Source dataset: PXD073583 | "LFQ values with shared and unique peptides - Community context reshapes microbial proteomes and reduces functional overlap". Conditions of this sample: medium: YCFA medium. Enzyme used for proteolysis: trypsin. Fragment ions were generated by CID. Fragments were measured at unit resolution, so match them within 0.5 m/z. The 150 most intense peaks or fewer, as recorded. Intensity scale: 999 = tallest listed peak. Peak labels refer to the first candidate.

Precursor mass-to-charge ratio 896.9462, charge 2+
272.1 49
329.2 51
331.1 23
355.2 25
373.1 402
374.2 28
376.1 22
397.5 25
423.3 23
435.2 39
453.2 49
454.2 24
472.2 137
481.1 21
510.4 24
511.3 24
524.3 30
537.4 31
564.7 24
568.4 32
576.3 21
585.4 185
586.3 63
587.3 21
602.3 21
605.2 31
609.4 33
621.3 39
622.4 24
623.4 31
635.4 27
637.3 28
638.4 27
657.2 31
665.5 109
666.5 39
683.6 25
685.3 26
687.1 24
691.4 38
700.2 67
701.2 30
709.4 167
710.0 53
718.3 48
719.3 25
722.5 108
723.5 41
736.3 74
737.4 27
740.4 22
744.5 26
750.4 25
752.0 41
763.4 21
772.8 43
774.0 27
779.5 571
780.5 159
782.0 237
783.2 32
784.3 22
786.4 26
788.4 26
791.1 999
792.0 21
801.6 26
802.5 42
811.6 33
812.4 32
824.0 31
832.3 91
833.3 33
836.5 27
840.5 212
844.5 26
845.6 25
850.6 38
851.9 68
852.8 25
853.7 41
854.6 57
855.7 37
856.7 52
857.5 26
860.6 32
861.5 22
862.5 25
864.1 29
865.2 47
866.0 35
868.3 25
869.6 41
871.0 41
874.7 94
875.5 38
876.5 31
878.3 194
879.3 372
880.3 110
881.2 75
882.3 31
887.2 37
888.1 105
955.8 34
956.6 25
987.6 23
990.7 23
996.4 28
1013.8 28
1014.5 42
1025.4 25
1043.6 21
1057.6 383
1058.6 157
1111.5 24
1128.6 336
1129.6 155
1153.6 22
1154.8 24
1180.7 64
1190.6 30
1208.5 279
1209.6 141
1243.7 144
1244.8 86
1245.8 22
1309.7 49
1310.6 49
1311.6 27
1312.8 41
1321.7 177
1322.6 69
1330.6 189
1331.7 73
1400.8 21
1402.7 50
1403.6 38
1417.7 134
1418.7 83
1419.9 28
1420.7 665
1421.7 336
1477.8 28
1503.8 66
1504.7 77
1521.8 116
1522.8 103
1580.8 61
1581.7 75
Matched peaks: 272.1 y2, 373.1 y3, 472.2 y4, 585.4 y5, 722.5 y6, 779.5 y7, 1057.6 y9, 1128.6 y10, 1243.7 y11, 1330.6 y12, 1417.7 y13, 709.4 y13(2+), 1580.8 y14, 791.1 y14(2+), 840.5 y15(2+), 376.1 b3, 736.3 b7, 1014.5 b9, 1208.5 b11, 1321.7 b12, 1420.7 b13, 1521.8 b14, 355.2 y3-18, 1111.5 y10-17, 782.0 y14-18(2+), 718.3 b7-18, 996.4 b9-18, 1190.6 b11-18, 1402.7 b13-18, 1503.8 b14-18, 637.3 a6, 888.1 p-18(2+), 374.2 y3 M+1, 586.3 y5 M+1, 719.3 b7-18 M+1, 723.5 y6 M+1, 737.4 b7 M+1, 780.5 y7 M+1, 1058.6 y9 M+1, 1129.6 y10 M+1, 1209.6 b11 M+1, 1244.8 y11 M+1, 1322.6 b12 M+1, 1331.7 y12 M+1, 1403.6 b13-18 M+1, 1418.7 y13 M+1, 1421.7 b13 M+1, 1522.8 b14 M+1, 1581.7 y14 M+1
Proposed peptide: IVYSSDAYDGHLVTPR
Certainty: high, 99%
Monoisotopic mass: 1791.8792 Da | Matched intensity: 65% | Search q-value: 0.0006 | Source protein: TldD protein (SAMN02745229_01034, A0A1M5WJA1) | Protein positions: 153-168 | Order taken from the database: Y8-D9, P15-R16